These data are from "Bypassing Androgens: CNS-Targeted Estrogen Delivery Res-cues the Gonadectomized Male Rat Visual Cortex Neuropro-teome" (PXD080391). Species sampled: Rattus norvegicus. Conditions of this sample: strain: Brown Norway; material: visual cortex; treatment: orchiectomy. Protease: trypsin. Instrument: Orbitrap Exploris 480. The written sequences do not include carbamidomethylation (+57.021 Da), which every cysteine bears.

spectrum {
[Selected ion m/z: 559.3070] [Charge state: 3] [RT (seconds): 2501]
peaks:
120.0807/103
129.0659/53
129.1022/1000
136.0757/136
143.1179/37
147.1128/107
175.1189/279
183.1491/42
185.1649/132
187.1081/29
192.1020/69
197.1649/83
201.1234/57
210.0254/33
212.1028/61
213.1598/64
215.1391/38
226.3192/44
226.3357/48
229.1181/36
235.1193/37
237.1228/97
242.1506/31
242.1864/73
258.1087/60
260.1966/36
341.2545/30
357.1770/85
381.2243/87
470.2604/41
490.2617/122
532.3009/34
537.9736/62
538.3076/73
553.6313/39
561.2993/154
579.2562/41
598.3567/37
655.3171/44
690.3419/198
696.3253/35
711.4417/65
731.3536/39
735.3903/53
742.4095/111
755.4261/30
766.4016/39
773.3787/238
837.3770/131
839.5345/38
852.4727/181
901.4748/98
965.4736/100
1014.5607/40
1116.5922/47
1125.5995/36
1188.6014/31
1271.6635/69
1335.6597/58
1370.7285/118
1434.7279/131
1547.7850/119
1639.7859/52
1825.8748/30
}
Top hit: KLVEQLKM[+15.9949]EASIDR, 99%
Modified residues: oxidation on M8 | Monoisotopic mass: 1674.8975 Da | Intensity explained: 42% | Taxon: Rattus norvegicus | Precursor neutral mass: 1674.899 Da
Ion assignments: {"y1": 175.1189, "y4-17(2+)": 237.1228, "b2": 242.1864, "b3": 341.2545, "internal VEQ": 357.1770, "internal LVEQ": 470.2604, "y4": 490.2617, "precursor-64(3+)": 537.9736, "precursor-64(3+) iso1": 538.3076, "precursor-17(3+)": 553.6313, "y5": 561.2993, "b5": 598.3567, "y6": 690.3419, "b6": 711.4417, "y7-64": 773.3787, "y7": 837.3770, "b7": 839.5345, "y8-64": 901.4748, "y8": 965.4736, "y9-64": 1014.5607, "y10-18": 1188.6014, "y11-64": 1271.6635, "y11": 1335.6597, "y12-64": 1370.7285, "y12": 1434.7279}